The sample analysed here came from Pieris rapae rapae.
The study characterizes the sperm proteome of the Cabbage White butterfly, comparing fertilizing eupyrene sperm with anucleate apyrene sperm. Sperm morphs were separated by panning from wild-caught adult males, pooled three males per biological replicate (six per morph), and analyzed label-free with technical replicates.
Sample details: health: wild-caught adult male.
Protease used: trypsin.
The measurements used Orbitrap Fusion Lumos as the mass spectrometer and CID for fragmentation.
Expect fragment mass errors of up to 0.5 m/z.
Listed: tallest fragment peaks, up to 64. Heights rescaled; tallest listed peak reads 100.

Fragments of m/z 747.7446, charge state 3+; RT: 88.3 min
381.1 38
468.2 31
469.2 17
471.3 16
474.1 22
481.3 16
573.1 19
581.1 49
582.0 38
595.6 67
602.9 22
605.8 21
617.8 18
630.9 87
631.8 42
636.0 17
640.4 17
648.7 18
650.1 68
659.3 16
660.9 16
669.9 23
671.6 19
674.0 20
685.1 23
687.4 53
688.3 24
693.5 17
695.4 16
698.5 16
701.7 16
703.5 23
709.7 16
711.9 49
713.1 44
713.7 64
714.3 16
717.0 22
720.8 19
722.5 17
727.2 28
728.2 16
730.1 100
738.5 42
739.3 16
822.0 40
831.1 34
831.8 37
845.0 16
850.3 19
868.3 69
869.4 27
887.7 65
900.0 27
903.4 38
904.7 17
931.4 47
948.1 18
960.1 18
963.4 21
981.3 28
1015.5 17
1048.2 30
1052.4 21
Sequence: IGIAAHAVGISQAALDTAISYAK
Reliability: 0.90
Modifications: none
Elemental formula: C100H165N27O31
Monoisotopic mass: 2240.2165 Da
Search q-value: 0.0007
Measured neutral mass: 2240.212 Da
Order not fixed by the main ion series: I1-I10, S11-A13, D16-A18, Y21-A22
Fragment annotation: y_3 = 381.1; y_4 = 468.2; y_5 = 581.1; b_13 2+ = 595.6; b_14 2+ = 630.9; y_13 2+ = 669.9; b_15 2+ = 687.4; b_18 2+ = 831.1; y_8 = 868.3; y_8 13C = 869.4; b_19 2+ = 887.7; b_10 = 903.4; b_20 2+ = 931.4; y_9-H2O = 963.4; y_9 = 981.3; b_22 2+ = 1048.2; y_10 = 1052.4